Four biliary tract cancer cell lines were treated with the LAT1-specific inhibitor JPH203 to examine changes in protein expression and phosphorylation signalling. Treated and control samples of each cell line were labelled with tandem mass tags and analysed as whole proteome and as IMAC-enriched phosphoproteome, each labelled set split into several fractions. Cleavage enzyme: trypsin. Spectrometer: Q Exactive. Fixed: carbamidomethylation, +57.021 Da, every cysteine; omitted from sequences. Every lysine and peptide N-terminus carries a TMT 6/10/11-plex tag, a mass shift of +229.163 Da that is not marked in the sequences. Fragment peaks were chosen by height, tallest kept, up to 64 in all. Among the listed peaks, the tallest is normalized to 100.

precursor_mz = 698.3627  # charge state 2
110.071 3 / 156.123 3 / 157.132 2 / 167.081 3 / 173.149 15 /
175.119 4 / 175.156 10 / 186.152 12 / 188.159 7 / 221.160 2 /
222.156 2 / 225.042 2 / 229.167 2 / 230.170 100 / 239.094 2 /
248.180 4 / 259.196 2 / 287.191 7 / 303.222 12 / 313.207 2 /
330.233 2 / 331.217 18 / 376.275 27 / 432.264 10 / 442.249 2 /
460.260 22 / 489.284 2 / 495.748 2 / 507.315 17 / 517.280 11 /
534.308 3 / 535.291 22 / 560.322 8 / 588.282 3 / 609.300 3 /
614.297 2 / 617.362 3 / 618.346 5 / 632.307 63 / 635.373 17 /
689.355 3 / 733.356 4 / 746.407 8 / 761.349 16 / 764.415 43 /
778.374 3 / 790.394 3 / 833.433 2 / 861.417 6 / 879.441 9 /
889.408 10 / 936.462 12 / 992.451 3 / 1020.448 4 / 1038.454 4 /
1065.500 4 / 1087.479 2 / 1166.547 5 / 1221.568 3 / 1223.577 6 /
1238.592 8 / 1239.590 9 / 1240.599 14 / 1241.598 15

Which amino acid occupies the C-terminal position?
That is lysine (K).

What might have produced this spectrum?
TEGN[Deamidated]EQMK
Match probability: 99%
Next best: n/a

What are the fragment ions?
intact tag (230.17) | b4 (632.31) | y4 (764.42) | y1 (376.28) | b2 (460.26) | b1 (331.22) | y3 (635.37) | y2 (507.32) | b5 (761.35) | a1 (303.22) | y6 (936.46) | b3 (517.28) | a2 (432.26) | b6 (889.41) | y5 (879.44) | y4-18 (746.41) | a6 (861.42) | y3-17 (618.35) | b7 (1020.45) | y7 (1065.50) | a5 (733.36) | y3-18 (617.36) | p-18(2+) (689.36) | a7 (992.45) | b4-18 (614.30) | b2-18 (442.25) | a3 (489.28)

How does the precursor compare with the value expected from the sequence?
Theory gives m/z 698.3631; the error is then -0.6 ppm.